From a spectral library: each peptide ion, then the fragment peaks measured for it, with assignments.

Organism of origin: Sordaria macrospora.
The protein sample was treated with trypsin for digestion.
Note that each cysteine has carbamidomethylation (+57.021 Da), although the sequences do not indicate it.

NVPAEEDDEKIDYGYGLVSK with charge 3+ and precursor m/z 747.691
169.097 31 internal PA
186.124 100 a2
214.118 17 b2
216.134 5 y2-H2O
234.144 21 y2
270.109 5
288.119 11
298.139 10 internal PAE
301.795 6
333.212 10 y3
373.208 4
415.229 14
427.181 8 internal PAEE
486.264 6
503.319 10 y5
542.211 10 internal PAEED
657.236 17 internal PAEEDD
666.378 4 y6
702.343 6
723.406 17 y7
786.274 8
815.415 5
886.468 18 y8
914.369 12
930.444 10 y16(2+)
966.442 8
1001.493 31 y9
1014.979 28
1027.444 8
1093.531 6
1094.522 15
1114.569 11 y10
1115.587 12
1142.475 9
1242.643 6
1243.683 7
1371.698 6 y12
1486.718 4 y13
1602.762 4
1696.719 3
Estimated confidence: 99%